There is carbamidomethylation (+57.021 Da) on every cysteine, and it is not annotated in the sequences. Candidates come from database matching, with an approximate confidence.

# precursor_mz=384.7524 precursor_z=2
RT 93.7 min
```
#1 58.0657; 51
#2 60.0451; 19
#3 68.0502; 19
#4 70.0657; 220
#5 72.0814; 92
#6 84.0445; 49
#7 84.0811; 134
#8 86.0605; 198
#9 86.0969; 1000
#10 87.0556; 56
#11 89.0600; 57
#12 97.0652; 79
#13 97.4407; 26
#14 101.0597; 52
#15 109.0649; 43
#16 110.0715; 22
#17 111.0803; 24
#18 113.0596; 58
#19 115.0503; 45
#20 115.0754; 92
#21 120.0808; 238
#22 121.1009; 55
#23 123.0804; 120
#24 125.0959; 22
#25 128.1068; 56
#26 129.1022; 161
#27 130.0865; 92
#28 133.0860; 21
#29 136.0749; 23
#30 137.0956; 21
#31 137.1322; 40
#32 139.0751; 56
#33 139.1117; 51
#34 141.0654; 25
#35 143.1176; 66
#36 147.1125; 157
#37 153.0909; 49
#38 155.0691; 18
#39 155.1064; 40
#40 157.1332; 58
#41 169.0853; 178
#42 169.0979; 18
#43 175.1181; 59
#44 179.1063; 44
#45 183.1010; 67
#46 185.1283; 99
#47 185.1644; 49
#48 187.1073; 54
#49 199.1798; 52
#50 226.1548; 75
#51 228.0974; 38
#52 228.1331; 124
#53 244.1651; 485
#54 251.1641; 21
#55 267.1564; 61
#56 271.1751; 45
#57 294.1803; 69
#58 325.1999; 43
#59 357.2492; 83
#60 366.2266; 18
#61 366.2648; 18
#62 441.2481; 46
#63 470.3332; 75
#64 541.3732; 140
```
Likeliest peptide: GGLALLPK 0.99
Modified residues: none; Molecular formula: C36H65N9O9; Share of listed intensity explained: 53%; Bonds covered: 6 of 7; Observed mass: 767.490 Da; Residues the ladder does not order: none
Peak assignments: {"Imm-P": 70.0657, "Imm-K-NH3": 84.0811, "Imm-L/I": 86.0969, "a2": 87.0556, "b2": 115.0503, "y1-H2O": 129.1022, "y1-NH3": 130.0865, "y1": 147.1125, "internal LA-CO": 157.1332, "internal LA": 185.1283, "y2-H2O": 226.1548, "b3": 228.1331, "y2": 244.1651, "y3": 357.2492, "y4": 470.3332, "y5": 541.3732}

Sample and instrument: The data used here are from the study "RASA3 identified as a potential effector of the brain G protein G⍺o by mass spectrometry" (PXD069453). The sample was sourced from Mus musculus. Conditions of this sample: material: whole brain lysate immunoprecipitate; treatment: anti-Gαo IP, GTPγS; dose: 100 µM nucleotide; extract: gel plug in-gel tryptic digest. Protease for the digest: trypsin. MS/MS acquired on Q Exactive Plus.